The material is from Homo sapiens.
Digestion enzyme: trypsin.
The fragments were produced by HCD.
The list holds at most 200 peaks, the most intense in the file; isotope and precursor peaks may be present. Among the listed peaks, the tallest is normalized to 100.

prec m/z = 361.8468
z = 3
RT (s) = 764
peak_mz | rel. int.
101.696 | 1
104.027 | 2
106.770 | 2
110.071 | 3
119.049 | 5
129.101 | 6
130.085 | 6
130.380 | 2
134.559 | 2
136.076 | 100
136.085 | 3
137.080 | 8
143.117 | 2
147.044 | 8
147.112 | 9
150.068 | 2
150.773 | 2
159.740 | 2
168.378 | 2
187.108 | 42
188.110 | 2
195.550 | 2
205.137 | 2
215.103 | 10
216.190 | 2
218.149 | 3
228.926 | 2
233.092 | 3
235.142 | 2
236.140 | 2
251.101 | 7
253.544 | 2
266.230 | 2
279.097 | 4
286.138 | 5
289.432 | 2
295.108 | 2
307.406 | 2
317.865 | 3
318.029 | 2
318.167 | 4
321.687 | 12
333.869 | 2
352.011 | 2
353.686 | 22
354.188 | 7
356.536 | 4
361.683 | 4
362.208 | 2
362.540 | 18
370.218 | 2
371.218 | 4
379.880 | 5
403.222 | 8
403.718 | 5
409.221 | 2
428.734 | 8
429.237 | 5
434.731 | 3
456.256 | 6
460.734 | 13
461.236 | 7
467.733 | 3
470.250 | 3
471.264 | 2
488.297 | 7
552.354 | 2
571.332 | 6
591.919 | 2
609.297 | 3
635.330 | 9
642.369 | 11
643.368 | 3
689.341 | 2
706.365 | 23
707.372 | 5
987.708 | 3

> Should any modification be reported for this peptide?
Yes. Mods: oxidation on M5.

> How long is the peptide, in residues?
Residue count: 9.

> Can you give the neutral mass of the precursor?
The neutral mass is 1082.519 Da, from (m/z − 1.00728) × 3.

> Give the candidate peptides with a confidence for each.
  YDVAM(ox)NRAK [0.99]

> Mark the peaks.
129.101 y1-H2O, 130.085 y1-NH3, 136.076 imm(Y), 137.080 imm(Y) isotope, 147.112 y1, 187.108 int. DV-CO, 188.110 int. DV-CO isotope, 215.103 int. DV, 218.149 y2, 236.140 y4-NH3^2, 251.101 a2, 279.097 b2, 286.138 int. DVA, 318.167 y5^2, 321.687 y6-CH4SO^2, 353.686 y6^2, 354.188 y6^2 isotope, 371.218 y7-CH4SO^2, 403.222 y7^2, 428.734 y8-CH4SO^2, 429.237 y8-CH4SO^2 isotope, 460.734 y8^2, 461.236 y8^2 isotope, 471.264 y4-NH3, 488.297 y4, 571.332 y5-CH4SO, 635.330 y5, 642.369 y6-CH4SO, 643.368 y6-CH4SO isotope, 689.341 y6-NH3, 706.365 y6, 707.372 y6 isotope

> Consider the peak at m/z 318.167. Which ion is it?
The signal at m/z 318.167 is annotated y5^2: the last 5 residues (MNRAK), charge 2+.